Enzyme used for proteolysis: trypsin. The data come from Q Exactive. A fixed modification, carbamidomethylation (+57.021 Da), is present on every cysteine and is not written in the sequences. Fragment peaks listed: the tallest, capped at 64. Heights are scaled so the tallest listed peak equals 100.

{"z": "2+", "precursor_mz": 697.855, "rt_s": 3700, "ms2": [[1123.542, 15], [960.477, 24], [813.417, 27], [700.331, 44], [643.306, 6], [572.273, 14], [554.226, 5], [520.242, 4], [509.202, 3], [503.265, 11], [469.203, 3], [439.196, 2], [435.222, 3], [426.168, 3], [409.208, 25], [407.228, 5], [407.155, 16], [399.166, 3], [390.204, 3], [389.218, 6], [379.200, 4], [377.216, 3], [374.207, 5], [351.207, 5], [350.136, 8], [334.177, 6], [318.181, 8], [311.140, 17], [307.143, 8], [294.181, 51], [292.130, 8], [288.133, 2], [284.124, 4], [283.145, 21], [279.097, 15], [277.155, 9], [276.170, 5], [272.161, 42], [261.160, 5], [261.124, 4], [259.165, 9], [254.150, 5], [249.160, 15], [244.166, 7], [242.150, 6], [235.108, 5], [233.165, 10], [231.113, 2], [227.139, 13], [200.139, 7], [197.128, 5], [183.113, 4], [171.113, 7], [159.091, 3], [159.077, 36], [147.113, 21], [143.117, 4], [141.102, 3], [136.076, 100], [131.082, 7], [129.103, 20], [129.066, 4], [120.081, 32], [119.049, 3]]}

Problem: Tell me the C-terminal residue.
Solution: It is lysine (K).

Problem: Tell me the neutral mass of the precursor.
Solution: 1393.695 Da, which is the difference m/z − 1.00728 multiplied by 2.

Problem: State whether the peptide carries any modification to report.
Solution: Nope.

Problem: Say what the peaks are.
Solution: 147.11: y1+ | 294.18: y2+ | 409.21: y3+ | 572.27: y4+ | 643.31: y5+ | 700.33: y6+ | 813.42: y7+ | 960.48: y8+ | 1123.54: y9+ | 159.08: b2+ | 272.16: b3+ | 435.22: b4+ | 129.10: y1-H2O+ | 276.17: y2-H2O+ | 277.16: y2-NH3+ | 254.15: b3-H2O+ | 131.08: a2+ | 244.17: a3+ | 407.23: a4+ | 129.07: GA internal | 143.12: GL-CO internal | 171.11: GL internal | 233.17: FI-CO internal | 235.11: AY internal | 242.15: IGA internal | 261.16: FI internal | 279.10: YD internal | 283.15: YF-CO internal | 292.13: GAY internal | 311.14: YF internal | 318.18: FIG internal | 334.18: GLY internal | 350.14: AYD internal | 389.22: FIGA internal | 407.16: GAYD internal | 426.17: YDF internal | 120.08: imm F | 136.08: imm Y

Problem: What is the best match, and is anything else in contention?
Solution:
1. TGLYFIGAYDFK - very strong